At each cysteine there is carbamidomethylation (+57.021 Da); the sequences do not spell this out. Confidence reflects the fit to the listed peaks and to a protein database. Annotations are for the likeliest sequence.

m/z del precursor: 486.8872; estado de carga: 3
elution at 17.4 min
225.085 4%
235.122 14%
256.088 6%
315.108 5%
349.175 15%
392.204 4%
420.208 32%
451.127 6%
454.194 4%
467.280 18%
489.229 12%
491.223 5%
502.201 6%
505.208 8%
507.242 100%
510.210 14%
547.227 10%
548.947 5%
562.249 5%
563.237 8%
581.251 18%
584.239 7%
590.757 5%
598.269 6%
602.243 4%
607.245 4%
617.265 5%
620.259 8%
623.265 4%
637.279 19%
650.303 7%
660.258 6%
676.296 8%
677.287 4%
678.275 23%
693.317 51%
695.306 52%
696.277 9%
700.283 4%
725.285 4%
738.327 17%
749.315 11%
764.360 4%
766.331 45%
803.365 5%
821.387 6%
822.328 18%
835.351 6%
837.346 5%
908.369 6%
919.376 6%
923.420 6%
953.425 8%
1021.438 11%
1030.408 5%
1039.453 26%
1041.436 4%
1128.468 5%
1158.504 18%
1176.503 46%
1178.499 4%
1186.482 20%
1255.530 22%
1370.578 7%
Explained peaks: y3 at 349.175 | y4 at 420.208 | y5 at 507.242 | y6 at 693.317 | y7 at 764.360 | y8 at 821.387 | y11 at 1176.503 | y12^2 at 637.279 | b7 at 695.306 | b8 at 766.331 | b10 at 1039.453 | y6-NH3 at 676.296 | y8-H2O at 803.365 | y11-H2O at 1158.504 | y12-H2O at 1255.530 | y13-NH3 at 1370.578 | b5-H2O at 489.229 | b6-H2O at 620.259 | b7-H2O at 677.287 | b7-NH3 at 678.275 | b8-NH3 at 749.315 | b10-H2O at 1021.438 | b11-NH3^2 at 547.227 | int PHSMG at 510.210 | int PHSMGA at 581.251
Peptide: ANPHSMGAWSADSK - very high, 99%
PTMs: none | Elemental formula: C61H91N19O21S | Explained intensity: 68% | Backbone bonds with an ion: 8 of 13 | Neutral mass: 1457.640 Da | Stretches of unproven order: A1-N2, H4-M6, D12-K14

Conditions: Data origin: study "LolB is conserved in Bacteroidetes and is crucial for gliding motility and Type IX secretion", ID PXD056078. Taxon: Flavobacterium johnsoniae. Digestion protease: trypsin. Source instrument: timsTOF Pro.